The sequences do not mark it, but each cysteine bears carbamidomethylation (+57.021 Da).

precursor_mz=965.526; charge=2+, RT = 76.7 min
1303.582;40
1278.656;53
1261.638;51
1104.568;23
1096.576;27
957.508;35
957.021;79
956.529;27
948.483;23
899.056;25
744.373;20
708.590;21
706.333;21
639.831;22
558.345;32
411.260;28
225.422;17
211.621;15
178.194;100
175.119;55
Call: SPLLQLPHIEEDNLRR, probability 90%
Mods: none
Molecular formula: C84H140N26O26
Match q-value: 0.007
Protein: Translocation protein SEC63 homolog (SEC63, Q9UGP8)
Residues: 382-397
Taxon: Homo sapiens
Order not fixed by the main ion series: S1-L4, Q5-L6, P7-D12, N13-R15
Ions assigned: 175.12: y(1), 411.26: b(4), 558.35: y(4), 639.83: y(10)++, 956.53: parent-H2O++, 957.02: parent-NH3++, 1261.64: y(10)-NH3, 1278.66: y(10)

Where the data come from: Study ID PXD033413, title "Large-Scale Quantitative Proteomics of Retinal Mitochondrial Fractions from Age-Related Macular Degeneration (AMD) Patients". The sample originates from Homo sapiens. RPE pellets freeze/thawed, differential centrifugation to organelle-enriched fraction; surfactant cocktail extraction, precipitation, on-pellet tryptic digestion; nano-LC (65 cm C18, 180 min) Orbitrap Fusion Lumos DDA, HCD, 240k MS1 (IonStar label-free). Experimental condition: material: retinal pigment epithelium, organelle-enriched fraction; clinical group: early AMD (Minnesota Grading System stage 2). The protease used was trypsin. Instrument of acquisition: Orbitrap Fusion Lumos.